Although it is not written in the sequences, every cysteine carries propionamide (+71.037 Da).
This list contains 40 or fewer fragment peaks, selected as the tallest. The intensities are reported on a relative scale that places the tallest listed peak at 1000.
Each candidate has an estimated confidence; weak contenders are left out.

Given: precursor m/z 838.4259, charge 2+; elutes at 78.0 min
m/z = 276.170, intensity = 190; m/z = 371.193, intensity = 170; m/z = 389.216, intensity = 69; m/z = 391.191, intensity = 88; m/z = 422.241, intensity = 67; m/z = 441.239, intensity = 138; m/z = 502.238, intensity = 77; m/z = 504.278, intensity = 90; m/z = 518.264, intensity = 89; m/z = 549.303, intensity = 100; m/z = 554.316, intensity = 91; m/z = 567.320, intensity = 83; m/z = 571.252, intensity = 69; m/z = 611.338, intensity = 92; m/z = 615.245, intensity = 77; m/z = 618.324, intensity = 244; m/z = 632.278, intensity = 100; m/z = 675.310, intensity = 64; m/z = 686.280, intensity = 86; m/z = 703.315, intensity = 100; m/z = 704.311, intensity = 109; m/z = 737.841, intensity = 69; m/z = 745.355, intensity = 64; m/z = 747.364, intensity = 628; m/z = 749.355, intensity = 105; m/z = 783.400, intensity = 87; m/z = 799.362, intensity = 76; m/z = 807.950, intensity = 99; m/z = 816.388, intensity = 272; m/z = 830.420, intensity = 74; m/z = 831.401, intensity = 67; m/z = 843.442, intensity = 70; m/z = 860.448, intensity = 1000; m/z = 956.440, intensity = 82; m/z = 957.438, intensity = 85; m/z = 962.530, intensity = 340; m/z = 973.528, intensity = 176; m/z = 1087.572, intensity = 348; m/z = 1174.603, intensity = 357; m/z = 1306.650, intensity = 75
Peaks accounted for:
276.170	y2
371.193	b4
391.191	y3
502.238	b5
504.278	y4
571.252	b6-H2O
618.324	y5
675.310	a7
686.280	b7-NH3
703.315	b7
737.841	y13-NH3 2+
747.364	y6
799.362	b8-NH3
816.388	b8
860.448	y7
973.528	y8
1087.572	y9
1174.603	y10
Best hit: IAADMSNIIENLDTR
Assignment confidence: very high
Formula: C69H118N20O26S | Theoretical neutral mass: 1674.8247 Da | Share of listed intensity explained: 65% | Backbone bonds with an ion: 10 of 14 | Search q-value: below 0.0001 | Protein match: Phospholipase D1 (PLD1, Q13393) | Position in protein: 17-31 | Taxon: Homo sapiens | Residues whose order the peaks leave open: I1-D4, T14-R15

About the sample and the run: The sample was prepared from Homo sapiens. Sample conditions: material: cerebral cortex; clinical group: Alzheimer disease; extract: sarkosyl-insoluble fraction. For digestion, trypsin was used. The measurements were made on timsTOF Pro.